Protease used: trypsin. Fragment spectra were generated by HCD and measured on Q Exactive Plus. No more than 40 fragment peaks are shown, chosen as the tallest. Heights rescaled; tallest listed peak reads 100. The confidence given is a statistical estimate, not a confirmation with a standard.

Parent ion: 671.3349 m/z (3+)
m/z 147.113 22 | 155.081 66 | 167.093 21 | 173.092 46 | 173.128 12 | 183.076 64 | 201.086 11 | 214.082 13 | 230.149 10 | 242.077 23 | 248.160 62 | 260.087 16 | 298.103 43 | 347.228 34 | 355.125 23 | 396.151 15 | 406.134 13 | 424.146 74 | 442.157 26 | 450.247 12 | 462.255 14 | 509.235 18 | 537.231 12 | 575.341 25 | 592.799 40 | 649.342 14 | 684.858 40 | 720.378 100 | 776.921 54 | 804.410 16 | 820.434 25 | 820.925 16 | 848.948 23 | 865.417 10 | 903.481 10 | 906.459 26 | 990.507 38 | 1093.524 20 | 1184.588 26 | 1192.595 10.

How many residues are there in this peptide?
Its length is 19 residues.

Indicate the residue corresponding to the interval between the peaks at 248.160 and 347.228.
Spacing 99.068 -> valine (V), residue mass 99.068.

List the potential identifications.
1. EADGSIAALH[Carbamidomethyl]SVNDLDVTK (90%)

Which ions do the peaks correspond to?
y1	147.113
a2	173.092
b2-H2O	183.076
b2	201.086
y2-H2O	230.149
int DGS-H2O	242.077
y2	248.160
int DGS	260.087
b3-H2O	298.103
y3	347.228
b4-H2O	355.125
b5-H2O	442.157
int AALH[Carbamidomethyl]	450.247
y4	462.255
y5	575.341
y10++	592.799
y11++	649.342
y12++	684.858
y13++	720.378
y14++	776.921
y7	804.410
y15++	820.434
y16++	848.948
y8	903.481
y17++	906.459
y9	990.507
y10	1184.588

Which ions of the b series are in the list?
b2.

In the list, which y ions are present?
y1, y2, y3, y4, y5, y7, y8, y9, y10, y11, y12, y13, y14, y15, y16 and y17.

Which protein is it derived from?
Flagellin (hag, P02968, Bacillus subtilis), residues 183 to 201.